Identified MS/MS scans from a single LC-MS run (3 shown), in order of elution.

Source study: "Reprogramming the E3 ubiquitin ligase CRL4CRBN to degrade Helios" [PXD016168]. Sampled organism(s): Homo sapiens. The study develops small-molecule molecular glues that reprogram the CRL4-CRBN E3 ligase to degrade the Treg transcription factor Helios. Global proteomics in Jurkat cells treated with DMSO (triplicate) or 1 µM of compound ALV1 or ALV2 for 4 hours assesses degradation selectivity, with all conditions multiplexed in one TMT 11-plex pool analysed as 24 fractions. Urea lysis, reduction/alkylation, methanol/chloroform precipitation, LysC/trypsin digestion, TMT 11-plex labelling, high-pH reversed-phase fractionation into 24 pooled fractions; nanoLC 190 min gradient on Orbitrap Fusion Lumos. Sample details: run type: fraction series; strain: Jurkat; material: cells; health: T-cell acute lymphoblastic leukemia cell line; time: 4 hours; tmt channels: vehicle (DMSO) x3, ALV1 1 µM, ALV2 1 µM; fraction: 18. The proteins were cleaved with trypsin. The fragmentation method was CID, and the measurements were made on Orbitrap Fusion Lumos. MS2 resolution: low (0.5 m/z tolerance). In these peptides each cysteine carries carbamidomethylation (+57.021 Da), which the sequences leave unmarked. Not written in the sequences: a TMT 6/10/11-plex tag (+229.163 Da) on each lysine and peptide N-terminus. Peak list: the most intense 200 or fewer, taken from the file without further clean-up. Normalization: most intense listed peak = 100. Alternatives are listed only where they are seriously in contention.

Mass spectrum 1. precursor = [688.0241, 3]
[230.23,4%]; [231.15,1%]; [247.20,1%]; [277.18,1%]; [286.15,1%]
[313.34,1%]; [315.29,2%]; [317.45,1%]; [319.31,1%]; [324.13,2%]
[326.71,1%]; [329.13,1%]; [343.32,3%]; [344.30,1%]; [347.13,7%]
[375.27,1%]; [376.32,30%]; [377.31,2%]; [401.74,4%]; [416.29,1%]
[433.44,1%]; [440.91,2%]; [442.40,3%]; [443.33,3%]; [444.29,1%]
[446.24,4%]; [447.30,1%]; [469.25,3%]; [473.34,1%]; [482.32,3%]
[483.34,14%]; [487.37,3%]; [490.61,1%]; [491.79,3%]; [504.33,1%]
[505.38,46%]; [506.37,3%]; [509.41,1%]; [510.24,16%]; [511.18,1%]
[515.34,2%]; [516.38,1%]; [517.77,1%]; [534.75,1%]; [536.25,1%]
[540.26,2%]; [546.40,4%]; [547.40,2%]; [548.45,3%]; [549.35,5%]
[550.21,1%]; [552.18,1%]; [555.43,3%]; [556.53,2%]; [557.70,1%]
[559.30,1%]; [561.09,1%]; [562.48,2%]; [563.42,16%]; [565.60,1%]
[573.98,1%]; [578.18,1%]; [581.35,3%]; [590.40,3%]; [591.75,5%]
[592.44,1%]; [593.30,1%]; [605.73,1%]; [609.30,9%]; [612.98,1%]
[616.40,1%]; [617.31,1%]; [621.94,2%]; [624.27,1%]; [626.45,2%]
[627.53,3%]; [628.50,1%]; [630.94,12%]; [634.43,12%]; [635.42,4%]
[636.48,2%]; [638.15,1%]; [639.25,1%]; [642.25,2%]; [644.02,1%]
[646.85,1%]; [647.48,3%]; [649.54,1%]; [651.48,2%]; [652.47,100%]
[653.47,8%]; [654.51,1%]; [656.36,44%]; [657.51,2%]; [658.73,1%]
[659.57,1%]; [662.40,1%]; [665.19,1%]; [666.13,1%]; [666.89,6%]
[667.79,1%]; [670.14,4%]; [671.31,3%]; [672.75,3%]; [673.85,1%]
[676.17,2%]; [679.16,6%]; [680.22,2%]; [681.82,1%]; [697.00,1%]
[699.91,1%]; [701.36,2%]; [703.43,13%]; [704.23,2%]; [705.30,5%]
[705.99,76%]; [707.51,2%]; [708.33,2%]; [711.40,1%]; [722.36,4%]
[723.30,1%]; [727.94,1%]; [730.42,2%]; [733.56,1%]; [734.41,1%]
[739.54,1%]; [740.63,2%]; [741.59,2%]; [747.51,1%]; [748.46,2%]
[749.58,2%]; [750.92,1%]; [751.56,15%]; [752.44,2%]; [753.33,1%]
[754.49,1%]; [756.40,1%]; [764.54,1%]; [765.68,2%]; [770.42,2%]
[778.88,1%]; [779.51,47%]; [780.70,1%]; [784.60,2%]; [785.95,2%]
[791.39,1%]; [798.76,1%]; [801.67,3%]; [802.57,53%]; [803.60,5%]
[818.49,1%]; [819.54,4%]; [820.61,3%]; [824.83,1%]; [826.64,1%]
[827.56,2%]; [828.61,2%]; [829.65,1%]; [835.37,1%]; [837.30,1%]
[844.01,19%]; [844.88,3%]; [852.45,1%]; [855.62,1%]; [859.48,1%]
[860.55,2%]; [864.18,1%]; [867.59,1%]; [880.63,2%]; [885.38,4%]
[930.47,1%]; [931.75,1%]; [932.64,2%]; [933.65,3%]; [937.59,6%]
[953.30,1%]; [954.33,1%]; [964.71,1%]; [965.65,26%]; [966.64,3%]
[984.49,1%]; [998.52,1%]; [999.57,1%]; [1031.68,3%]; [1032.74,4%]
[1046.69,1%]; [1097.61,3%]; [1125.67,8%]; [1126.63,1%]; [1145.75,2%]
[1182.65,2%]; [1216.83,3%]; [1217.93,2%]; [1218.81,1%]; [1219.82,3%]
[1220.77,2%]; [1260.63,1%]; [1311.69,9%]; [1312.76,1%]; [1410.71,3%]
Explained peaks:
505.38,y2
652.47,y3
751.56,y4
937.59,y6
1097.61,y7
549.35,y7^2
630.94,y8^2
801.67,y11^2
590.40,b4
703.43,b5
802.57,b6
965.65,b7
483.34,b7^2
1125.67,b8
563.42,b8^2
1311.69,b10
656.36,b10^2
1410.71,b11
705.99,b11^2
779.51,b12^2
844.01,b13^2
487.37,y2-H2O
634.43,y3-H2O
443.33,b3-H2O
376.32,y1 or a2
444.29,b3-H2O+i
506.37,y2+i
653.47,y3+i
704.23,b5+i
752.44,y4+i
803.60,b6+i
966.64,b7+i
1126.63,b8+i
1312.76,b10+i
Assignment: SSGEIVYCGQ[Deamidated]VFEK
P(correct): 0.99
Mods: deamidation on Q10
Mass error: +0.5 ppm
Matched intensity: 66%
Bonds covered: 10 of 13
Protein's organism: Homo sapiens
Observed mass: 2061.050 Da

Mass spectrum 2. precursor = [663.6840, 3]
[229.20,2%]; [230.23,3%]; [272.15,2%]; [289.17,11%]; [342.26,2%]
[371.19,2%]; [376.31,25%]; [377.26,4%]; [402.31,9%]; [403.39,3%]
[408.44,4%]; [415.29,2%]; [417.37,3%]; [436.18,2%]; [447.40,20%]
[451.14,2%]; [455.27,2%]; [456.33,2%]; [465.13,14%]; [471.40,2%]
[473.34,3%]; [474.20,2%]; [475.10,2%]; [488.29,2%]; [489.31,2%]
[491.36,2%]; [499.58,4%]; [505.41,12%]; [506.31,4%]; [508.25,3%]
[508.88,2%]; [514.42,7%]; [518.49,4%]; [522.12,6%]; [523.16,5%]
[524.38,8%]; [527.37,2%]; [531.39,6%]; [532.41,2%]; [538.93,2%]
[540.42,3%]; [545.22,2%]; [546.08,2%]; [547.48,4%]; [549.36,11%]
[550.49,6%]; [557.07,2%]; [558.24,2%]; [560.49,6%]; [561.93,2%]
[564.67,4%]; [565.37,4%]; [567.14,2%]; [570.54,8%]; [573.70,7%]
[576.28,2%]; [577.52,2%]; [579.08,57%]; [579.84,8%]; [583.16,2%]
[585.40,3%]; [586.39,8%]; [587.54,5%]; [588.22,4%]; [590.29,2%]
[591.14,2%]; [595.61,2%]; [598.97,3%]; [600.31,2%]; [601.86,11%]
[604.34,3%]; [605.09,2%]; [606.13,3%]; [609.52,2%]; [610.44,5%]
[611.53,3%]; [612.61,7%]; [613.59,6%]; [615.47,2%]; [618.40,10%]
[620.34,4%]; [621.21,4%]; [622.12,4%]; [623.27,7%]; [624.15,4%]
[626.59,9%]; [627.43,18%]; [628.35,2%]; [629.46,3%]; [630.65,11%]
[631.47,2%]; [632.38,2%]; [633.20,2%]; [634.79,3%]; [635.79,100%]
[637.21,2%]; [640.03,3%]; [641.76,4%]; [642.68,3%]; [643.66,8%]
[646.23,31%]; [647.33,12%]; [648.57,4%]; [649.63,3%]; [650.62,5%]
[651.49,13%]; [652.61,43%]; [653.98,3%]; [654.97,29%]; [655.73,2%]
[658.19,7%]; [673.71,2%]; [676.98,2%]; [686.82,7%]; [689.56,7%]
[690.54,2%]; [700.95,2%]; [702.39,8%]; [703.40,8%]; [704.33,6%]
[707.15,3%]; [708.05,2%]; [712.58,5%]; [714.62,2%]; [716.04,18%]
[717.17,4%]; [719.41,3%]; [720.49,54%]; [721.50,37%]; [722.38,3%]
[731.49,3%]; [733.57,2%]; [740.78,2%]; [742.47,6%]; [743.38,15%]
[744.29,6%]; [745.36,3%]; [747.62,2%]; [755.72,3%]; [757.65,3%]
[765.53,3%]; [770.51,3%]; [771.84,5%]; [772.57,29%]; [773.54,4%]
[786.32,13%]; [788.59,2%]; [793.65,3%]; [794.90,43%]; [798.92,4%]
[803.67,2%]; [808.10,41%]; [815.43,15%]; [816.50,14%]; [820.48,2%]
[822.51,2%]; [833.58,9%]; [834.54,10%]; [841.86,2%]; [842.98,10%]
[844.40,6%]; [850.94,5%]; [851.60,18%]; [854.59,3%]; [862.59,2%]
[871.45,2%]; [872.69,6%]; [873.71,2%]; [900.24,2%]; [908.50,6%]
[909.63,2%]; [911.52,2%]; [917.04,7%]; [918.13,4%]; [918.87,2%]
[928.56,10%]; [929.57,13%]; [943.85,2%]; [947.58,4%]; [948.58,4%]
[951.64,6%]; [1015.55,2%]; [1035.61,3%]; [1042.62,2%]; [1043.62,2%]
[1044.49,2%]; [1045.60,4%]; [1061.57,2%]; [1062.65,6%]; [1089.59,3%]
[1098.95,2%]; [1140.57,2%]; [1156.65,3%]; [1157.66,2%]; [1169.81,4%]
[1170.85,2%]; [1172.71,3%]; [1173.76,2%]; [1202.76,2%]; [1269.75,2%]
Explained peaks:
289.17,y2
402.31,y3
549.36,y4
720.49,y6
833.58,y7
947.58,y8
702.39,b4
815.43,b5
928.56,b6
1156.65,b8
579.08,b8^2
635.79,b9^2
794.90,b12^2
626.59,b9-H2O^2
654.97,b10-H2O^2
403.39,y3+i
1157.66,b8+i
Assignment: NNS[Formyl]ELLNNLGNFINR
P(correct): 0.85
Next best: none of these, 0.15
Mods: formylation on S3
Mass error: +1.2 ppm
Matched intensity: 28%
Bonds covered: 9 of 14
Protein's organism: Homo sapiens
Observed mass: 1988.030 Da

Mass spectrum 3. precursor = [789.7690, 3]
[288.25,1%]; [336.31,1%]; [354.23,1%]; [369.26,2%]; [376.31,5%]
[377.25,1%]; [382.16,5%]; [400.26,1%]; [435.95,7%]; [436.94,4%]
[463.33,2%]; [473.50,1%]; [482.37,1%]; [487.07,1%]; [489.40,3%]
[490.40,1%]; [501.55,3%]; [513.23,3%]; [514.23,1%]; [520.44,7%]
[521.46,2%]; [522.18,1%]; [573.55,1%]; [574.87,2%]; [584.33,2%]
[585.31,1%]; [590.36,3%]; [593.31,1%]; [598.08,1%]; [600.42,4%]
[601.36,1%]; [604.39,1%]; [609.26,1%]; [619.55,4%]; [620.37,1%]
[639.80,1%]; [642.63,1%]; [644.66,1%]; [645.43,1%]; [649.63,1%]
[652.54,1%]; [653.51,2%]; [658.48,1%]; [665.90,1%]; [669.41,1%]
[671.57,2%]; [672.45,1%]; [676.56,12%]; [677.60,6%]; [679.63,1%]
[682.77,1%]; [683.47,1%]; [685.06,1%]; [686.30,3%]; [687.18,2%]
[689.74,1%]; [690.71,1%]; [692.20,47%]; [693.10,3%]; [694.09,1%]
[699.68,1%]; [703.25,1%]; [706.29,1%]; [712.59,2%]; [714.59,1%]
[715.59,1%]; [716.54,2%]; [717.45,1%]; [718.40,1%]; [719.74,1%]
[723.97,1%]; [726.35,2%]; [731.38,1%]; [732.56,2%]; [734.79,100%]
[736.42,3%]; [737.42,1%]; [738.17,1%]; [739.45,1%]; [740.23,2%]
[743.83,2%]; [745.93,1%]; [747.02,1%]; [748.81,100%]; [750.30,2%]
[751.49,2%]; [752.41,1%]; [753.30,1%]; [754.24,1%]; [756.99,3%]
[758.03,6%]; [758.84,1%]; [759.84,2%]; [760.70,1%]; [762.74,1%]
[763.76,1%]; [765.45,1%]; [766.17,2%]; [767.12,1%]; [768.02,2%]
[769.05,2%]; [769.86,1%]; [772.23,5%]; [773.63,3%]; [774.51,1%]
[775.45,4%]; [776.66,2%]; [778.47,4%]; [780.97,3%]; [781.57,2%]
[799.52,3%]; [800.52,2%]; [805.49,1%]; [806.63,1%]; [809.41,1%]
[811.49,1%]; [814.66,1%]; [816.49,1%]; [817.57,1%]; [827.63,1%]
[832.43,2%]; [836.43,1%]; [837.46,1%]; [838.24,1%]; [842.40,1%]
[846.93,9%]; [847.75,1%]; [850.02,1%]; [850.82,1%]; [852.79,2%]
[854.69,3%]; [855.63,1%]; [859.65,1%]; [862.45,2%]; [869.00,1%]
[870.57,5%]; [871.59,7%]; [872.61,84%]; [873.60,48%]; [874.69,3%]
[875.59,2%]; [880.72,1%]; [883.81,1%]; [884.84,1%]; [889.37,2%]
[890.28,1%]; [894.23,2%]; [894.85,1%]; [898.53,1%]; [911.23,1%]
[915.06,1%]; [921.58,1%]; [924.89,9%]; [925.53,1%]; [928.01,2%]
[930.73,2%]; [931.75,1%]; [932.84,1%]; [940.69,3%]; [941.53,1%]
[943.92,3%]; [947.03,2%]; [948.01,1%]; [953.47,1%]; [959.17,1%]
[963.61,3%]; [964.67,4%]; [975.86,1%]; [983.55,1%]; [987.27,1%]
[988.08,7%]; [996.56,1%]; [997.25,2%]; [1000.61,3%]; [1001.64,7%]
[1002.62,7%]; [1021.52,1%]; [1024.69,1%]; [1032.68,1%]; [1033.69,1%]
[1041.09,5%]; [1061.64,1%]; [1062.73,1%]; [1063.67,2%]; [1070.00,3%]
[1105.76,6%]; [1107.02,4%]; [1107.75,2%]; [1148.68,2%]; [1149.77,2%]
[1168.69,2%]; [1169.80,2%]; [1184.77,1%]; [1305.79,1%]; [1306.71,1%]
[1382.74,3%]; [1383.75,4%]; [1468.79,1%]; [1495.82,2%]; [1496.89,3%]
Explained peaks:
376.31,y1
463.33,y2
520.44,y3
619.55,y4
676.56,y5
872.61,y7
600.42,b3
799.52,b5
870.57,b6
1001.64,b7
1382.74,b10
692.20,b10^2
1495.82,b11
748.81,b11^2
846.93,b13^2
924.89,b15^2
854.69,y7-H2O
1105.76,y9-NH3
653.51,b4-H2O
377.25,y1+i
521.46,y3+i
601.36,b3+i
620.37,y4+i
677.60,y5+i
800.52,b5+i
855.63,y7-H2O+i
873.60,y7+i
1496.89,b11+i
Assignment: EQLAQAMFD[Dehydrated]HIPVGVGSK
P(correct): 0.85
Next best: none of these, 0.15
Mods: dehydration on D9
Mass error: +1.2 ppm
Matched intensity: 49%
Bonds covered: 11 of 17
Protein's organism: Homo sapiens
Observed mass: 2366.285 Da